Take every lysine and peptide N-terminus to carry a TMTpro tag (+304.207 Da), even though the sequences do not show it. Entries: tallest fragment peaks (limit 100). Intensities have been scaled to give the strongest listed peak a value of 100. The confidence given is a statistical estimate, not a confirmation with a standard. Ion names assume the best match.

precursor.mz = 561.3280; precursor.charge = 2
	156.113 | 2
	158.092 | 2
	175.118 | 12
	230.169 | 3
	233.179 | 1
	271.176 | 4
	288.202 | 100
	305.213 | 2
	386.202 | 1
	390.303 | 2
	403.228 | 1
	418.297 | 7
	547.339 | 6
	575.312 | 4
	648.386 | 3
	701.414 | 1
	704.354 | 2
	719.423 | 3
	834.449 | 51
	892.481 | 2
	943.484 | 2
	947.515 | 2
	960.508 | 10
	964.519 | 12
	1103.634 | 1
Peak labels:
175.118 y1
288.202 y2
403.228 y3
575.312 y5
704.354 y6
418.297 b1
547.339 b2
648.386 b3
719.423 b4
834.449 b5
158.092 y1-NH3
271.176 y2-NH3
386.202 y3-NH3
701.414 b4-H2O
390.303 a1
305.213 tag ion
Top candidate: LETADLR (0.99)
Monoisotopic mass: 1120.6413 Da; Protein's organism: Mus musculus; Precursor neutral mass: 1120.641 Da

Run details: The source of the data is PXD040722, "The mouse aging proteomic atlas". Organism: Mus musculus. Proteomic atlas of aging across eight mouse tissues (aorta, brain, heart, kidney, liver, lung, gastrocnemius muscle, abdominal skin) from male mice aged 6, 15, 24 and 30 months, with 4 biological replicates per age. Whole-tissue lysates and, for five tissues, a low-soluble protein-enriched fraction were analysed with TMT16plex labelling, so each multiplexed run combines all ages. The sample: strain: C57BL/6J; genotype: wild type; mixed in run: ages 6, 15, 24 and 30 months. Proteolysis was carried out with trypsin. MS/MS acquired on Orbitrap Fusion Lumos.